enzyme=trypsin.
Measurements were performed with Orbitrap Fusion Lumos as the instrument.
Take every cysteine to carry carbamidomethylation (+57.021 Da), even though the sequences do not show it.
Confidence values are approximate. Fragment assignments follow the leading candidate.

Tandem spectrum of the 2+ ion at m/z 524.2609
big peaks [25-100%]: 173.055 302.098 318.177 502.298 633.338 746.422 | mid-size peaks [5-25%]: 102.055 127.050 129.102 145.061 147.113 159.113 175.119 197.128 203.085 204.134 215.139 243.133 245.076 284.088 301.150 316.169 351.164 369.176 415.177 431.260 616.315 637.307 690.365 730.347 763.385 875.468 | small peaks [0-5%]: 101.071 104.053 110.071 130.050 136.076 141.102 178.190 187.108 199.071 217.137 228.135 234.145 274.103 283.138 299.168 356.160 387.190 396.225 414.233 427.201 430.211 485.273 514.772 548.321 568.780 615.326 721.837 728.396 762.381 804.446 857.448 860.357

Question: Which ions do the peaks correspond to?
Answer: 102.06 E immonium | 104.05 M immonium | 129.10 y1-H2O | 145.06 a2 | 147.11 y1 | 173.06 b2 | 187.11 y2-NH3 | 203.09 internal-MA | 204.13 y2 | 215.14 internal-EI-CO | 228.14 internal-IN | 243.13 internal-EI | 245.08 internal-DE | 274.10 a3 | 284.09 b3-H2O | 299.17 internal-AIN | 301.15 y3-NH3 | 302.10 b3 | 316.17 internal-IMA | 318.18 y3 | 414.23 y4-NH3 | 430.21 internal-MAIN | 431.26 y4 | 485.27 y5-NH3 | 502.30 y5 | 616.32 y6-NH3 | 633.34 y6 | 730.35 b7 | 746.42 y7 | 857.45 y8-H2O | 875.47 y8

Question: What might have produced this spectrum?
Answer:
- GDEIMAINGK: 0.99